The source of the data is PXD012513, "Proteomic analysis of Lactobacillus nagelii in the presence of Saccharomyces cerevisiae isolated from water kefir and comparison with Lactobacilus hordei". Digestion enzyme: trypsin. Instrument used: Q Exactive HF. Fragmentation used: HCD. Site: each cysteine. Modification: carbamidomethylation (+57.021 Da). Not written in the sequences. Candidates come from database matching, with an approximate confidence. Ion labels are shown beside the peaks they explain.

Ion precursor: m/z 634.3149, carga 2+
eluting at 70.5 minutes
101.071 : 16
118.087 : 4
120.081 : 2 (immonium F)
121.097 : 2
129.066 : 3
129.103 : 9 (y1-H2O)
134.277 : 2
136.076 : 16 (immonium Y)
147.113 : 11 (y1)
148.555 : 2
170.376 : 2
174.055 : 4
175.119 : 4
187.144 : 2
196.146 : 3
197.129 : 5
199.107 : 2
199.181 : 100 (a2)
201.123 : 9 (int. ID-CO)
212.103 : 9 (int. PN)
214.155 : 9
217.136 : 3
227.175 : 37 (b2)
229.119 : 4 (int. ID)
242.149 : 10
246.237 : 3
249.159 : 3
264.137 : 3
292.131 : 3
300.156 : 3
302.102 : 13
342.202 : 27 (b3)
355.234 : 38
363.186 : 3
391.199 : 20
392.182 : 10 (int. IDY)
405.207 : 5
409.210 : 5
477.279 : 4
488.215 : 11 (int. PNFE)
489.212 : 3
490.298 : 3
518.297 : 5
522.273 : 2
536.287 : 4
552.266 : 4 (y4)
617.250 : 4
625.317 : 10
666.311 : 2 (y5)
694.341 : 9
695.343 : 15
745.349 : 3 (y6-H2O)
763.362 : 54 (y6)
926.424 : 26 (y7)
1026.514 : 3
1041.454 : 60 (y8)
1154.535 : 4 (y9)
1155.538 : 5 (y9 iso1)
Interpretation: IIDYPNFEEK
Confidence: confident
Also possible: nothing close
Mods: none | Molecular formula: C59H86N12O19 | Theoretical neutral mass: 1266.6132 Da | Explained intensity: 63% | Protein match: Peptidase M16 (BSQ49_03345, A0A3Q8C918) | Residues: 3-12 | Measured neutral mass: 1266.615 Da